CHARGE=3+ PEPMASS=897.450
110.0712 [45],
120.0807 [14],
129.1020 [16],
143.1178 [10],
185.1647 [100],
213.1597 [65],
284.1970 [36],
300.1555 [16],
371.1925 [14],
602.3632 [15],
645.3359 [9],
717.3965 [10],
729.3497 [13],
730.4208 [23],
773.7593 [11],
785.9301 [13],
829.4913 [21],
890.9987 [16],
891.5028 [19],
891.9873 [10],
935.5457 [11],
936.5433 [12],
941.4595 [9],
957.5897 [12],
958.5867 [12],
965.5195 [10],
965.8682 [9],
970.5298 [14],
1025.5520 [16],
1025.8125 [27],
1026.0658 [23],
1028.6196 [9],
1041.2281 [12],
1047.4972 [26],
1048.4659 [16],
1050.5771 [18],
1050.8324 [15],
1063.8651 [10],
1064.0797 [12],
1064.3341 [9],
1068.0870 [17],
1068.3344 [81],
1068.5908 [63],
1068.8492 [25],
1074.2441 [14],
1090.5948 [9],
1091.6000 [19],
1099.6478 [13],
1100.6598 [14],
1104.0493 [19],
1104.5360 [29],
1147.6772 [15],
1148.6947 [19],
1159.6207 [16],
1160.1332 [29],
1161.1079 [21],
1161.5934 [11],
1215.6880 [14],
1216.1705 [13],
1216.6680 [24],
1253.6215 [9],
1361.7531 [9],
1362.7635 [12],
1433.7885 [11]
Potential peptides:
1) ALDALINVDMMVDQLQEMTDRIR	90%
Chemical formula: C112H192N32O38S3 | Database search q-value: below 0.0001 | Protein match: Nickel-dependent hydrogenase large subunit (Amuc_2129, B2UPR0) | Location: 441-463 | Species: Akkermansia muciniphila | Measured neutral mass: 2689.328 Da | Stretches of unproven order: A1-L2, N7-D13, L15-R23
Fragment matches: 1161.5934 (y9), 645.3359 (y10²⁺), 1047.4972 (y17²⁺), 1104.0493 (y18²⁺), 1253.6215 (y21²⁺), 300.1555 (b3), 371.1925 (b4)

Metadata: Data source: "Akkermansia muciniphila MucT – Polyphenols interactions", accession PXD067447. Species sampled: Akkermansia muciniphila ATCC BAA-835. The proteins had been digested by trypsin. Instrument: Orbitrap Exploris 480, HCD.